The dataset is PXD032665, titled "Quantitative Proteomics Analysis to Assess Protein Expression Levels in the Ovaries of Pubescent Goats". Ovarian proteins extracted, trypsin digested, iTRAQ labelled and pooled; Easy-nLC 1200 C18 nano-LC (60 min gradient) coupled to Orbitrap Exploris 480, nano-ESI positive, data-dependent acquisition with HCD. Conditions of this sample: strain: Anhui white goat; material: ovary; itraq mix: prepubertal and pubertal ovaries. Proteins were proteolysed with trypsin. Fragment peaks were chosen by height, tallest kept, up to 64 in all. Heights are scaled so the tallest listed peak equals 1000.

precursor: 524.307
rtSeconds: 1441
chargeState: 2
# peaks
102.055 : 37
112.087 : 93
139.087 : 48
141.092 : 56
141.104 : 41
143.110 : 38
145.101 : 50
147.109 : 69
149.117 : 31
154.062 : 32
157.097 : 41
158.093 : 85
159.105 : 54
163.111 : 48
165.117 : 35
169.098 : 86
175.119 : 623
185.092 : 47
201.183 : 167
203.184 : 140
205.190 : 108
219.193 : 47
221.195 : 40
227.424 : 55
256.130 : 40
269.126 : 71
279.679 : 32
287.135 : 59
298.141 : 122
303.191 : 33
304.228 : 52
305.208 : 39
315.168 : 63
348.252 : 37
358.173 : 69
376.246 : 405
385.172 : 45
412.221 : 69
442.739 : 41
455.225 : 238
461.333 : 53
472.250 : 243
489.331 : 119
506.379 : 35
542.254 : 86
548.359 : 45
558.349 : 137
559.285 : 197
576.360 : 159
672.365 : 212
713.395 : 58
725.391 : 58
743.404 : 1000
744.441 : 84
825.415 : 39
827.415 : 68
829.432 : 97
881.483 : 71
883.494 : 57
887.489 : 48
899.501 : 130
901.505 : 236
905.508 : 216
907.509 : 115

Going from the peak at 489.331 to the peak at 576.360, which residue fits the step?
gap=87.029; residue=serine (S); residue mass=87.032

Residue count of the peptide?
7 residues long.

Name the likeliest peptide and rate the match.
(itraq8)-ALSPAER - 85%

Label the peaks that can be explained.
Imm-E (102.055), Imm-R-NH3 (112.087), y1-NH3 (158.093), y1 (175.119), SPA internal (256.130), y2-NH3 (287.135), PAE internal (298.141), a1 (348.252), y3-NH3 (358.173), b1 (376.246), SPAE internal (385.172), y4-NH3 (455.225), a2 (461.333), y4 (472.250), b2 (489.331), y5-NH3 (542.254), b3-H2O (558.349), y5 (559.285), b3 (576.360), y6 (672.365)

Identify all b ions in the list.
b1, b2 and b3.

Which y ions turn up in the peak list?
y1, y4, y5 and y6.

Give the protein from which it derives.
Protein scribble homolog (SCRIB, A0A452F8T4), residues 1447 to 1453 (shared; other genes: 1).